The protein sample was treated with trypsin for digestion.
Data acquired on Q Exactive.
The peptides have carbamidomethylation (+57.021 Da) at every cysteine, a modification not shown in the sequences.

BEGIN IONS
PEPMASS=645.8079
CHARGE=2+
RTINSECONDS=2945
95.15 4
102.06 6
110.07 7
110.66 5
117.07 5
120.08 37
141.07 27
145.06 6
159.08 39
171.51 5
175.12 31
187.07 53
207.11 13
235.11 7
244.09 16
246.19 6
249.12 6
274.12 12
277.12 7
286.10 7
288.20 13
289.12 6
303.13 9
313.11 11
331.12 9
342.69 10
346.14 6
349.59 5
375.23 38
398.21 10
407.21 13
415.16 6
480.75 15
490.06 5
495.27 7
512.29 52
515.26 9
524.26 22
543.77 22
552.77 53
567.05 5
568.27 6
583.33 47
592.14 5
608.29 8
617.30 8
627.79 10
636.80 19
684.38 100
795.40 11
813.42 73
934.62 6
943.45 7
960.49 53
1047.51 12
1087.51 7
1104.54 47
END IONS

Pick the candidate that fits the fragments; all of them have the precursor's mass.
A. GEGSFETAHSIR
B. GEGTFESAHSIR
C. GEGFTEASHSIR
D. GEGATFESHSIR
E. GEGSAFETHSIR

The answer is GEGSFETAHSIR, option A. Totals of matched b and y ions: 19 for A, 12 for B, 11 for C, 11 for D and 14 for E.

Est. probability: 0.99
Assigned peaks: 102.06 Imm-E; 110.07 Imm-H; 117.07 GS-CO internal; 120.08 Imm-F; 145.06 GS internal; 159.08 a2; 175.12 y1; 187.07 b2; 207.11 SF-CO internal; 235.11 SF internal; 244.09 b3; 249.12 FE-CO internal; 277.12 FE internal; 288.20 y2; 303.13 a4; 313.11 b4-H2O; 331.12 b4; 342.69 y6²⁺; 375.23 y3; 398.21 y7-H2O²⁺; 407.21 y7²⁺; 480.75 y8²⁺; 495.27 y4-NH3; 512.29 y4; 515.26 y9-H2O²⁺; 524.26 y9²⁺; 543.77 y10-H2O²⁺; 552.77 y10²⁺; 583.33 y5; 608.29 y11-H2O²⁺; 617.30 y11²⁺; 636.80 precursor-H2O²⁺; 684.38 y6; 795.40 y7-H2O; 813.42 y7; 943.45 y8-NH3; 960.49 y8; 1047.51 y9; 1087.51 y10-NH3; 1104.54 y10